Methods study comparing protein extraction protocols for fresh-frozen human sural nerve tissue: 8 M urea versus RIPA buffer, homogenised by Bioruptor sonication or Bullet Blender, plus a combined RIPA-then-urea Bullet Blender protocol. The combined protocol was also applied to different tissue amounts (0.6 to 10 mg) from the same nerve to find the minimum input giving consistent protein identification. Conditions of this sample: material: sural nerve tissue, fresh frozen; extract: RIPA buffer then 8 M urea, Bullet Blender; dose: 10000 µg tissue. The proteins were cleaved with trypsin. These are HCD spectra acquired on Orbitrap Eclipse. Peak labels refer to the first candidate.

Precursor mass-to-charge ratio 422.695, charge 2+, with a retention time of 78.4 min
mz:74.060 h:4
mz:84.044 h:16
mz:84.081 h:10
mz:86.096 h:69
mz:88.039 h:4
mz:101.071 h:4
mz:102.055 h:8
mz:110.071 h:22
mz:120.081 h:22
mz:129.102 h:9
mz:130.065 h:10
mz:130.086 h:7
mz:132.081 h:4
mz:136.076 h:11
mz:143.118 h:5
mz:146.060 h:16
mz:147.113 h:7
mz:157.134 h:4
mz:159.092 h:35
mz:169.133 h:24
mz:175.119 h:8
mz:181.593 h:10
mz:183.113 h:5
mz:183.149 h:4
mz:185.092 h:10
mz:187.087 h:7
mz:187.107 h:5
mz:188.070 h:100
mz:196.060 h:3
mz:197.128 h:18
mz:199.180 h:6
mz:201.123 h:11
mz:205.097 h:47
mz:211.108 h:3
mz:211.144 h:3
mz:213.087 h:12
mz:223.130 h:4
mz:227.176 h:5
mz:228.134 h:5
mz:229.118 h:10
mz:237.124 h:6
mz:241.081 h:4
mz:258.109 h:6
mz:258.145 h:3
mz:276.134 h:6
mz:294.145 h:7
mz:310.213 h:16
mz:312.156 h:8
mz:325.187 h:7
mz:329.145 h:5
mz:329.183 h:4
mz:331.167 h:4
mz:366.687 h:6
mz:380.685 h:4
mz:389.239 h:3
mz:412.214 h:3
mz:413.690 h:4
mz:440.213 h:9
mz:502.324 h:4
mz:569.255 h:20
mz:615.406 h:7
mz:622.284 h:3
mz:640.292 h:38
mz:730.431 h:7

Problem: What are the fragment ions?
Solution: imm. E-H2O = 84.04 | a(1) = 88.04 | imm. Q = 101.07 | imm. E = 102.06 | imm. W = 159.09 | a(2) = 185.09 | y(1)-H2O = 187.09 | y(1) = 205.10 | b(2) = 213.09 | y(2) = 276.13 | b(3)-H2O = 294.15 | b(3) = 312.16 | int(PVQ) = 325.19 | int(QEA) = 329.15 | parent-H2O++ = 413.69 | b(4) = 440.21 | b(5) = 569.26 | b(6)-H2O = 622.28 | b(6) = 640.29

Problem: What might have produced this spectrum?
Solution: DPVQEAW
Conf.: 0.95
Competing matches: none close

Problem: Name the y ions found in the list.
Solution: y1 and y2.

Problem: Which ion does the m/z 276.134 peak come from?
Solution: The ion observed at m/z 276.134 is y(2). It represents the last 2 residues (AW), charge 1+.

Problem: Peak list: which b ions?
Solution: b2, b3, b4, b5 and b6.